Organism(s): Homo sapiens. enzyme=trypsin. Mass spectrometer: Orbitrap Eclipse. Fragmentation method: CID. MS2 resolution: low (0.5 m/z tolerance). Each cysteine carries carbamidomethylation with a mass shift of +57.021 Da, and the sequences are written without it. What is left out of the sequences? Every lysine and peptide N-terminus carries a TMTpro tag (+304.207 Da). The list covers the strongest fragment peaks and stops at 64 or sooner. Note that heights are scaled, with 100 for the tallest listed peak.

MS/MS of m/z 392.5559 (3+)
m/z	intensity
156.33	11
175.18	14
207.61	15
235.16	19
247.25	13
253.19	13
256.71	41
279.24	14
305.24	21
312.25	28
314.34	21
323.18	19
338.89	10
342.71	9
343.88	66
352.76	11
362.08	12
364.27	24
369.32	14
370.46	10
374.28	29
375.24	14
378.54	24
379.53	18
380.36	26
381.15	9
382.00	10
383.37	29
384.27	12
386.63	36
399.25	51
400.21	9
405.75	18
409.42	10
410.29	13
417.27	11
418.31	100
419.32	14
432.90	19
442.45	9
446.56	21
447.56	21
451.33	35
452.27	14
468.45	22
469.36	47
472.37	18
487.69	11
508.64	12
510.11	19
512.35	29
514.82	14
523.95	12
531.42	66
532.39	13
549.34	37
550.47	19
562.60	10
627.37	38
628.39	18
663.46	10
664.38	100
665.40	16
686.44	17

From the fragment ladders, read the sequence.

For the precursor at m/z 392.5559 in charge state 3+, the neutral mass is 1174.646 Da.

y series (read from the C-terminus; start 19.018, water plus a proton):
y1 175.18: +156.16 = R
y2 312.25: +137.07 = H
y3 399.25: +87.00 = S
y4 512.35: +113.10 = L/I
y5 627.37: +115.02 = D
The last y ion falls 548.28 short of MH+, which corresponds to possibly D + E, or F + P, or L/I + M, or M(+15.99) + P, after taking off the terminal +304.21

b-ion ladder, read starting at the N-terminus, from a single proton (1.007):
b1 418.31: +417.30 = L/I with the terminal +304.21
b2 549.34: +131.03 = M
b3 664.38: +115.04 = D

LMDLSHR, calculated mass 1174.645 Da, is the peptide that was matched. The ladders do not distinguish L from I.

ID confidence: 90%
Next best: LMVESHR [5%]
Peak assignments, taking the likeliest candidate:
* 664.38 = b3
* 418.31 = b1
* 399.25 = y3
* 256.71 = y4++
* 627.37 = y5
* 549.34 = b2
* 386.63 = precursor-H2O+++
* 512.35 = y4
* 312.25 = y2
* 314.34 = y5++
* 432.90 = b5++
* 628.39 = y5 iso1
* 665.40 = b3 iso1
* 175.18 = y1
* 419.32 = b1 iso1
* 400.21 = y3 iso1